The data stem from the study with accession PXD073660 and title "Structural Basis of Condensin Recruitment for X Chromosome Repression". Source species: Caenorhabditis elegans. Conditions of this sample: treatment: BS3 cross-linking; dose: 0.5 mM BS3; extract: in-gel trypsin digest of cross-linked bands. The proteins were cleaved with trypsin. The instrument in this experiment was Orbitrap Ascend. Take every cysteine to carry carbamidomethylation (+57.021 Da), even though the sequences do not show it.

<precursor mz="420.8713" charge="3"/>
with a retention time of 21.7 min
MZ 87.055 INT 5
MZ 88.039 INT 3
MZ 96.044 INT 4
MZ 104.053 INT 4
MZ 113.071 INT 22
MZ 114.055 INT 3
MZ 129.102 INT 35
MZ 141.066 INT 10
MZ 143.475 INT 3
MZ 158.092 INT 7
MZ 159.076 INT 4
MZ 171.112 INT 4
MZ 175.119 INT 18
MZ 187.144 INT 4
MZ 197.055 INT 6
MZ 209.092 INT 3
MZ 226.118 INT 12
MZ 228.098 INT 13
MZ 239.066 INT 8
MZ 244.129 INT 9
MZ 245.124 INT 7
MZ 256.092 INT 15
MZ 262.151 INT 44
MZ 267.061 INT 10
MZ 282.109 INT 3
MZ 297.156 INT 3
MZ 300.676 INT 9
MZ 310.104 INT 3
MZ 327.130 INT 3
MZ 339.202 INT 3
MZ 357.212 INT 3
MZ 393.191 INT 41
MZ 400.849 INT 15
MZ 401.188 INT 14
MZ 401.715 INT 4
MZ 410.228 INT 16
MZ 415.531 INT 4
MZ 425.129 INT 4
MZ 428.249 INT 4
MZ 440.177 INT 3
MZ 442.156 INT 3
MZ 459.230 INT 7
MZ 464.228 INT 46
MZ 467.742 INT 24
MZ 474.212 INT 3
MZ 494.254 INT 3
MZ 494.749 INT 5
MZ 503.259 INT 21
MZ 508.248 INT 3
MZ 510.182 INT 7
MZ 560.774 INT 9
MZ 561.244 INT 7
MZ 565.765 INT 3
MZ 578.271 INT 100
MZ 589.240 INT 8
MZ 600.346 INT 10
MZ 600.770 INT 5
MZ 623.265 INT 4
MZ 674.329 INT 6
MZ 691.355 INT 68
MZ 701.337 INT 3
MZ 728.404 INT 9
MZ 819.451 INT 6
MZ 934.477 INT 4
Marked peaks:
y_1	175.12
y_2	262.15
y_3	393.19
y_4	464.23
y_5	578.27
y_6	691.36
y_7	819.45
y_7²⁺	410.23
y_8	934.48
y_8²⁺	467.74
y_9²⁺	503.26
y_10²⁺	560.77
b_1	141.07
b_2	256.09
b_3	327.13
b_4	442.16
y_1-NH3	158.09
y_2-NH3	245.12
y_5-NH3	561.24
y_6-NH3	674.33
y_7-NH3²⁺	401.72
y_8-NH3²⁺	459.23
y_9-H2O²⁺	494.25
y_9-NH3²⁺	494.75
b_2-NH3	239.07
b_3-NH3	310.10
b_4-NH3	425.13
a_1	113.07
a_2	228.10
int(DK)	244.13
int(DKI)	357.21
int(ADKI)	428.25
imm N	87.06
imm D	88.04
imm M	104.05
Best match: [Delta:H(2)C(2)]-NDADKINAMSR
Certainty: 0.85
Alternatives: none
Calculated mass: 1259.5928 Da
Share of listed intensity explained: 73%
Protein: Condensin complex subunit capg-1 (capg-1, G5EFJ4)
Location: 519-529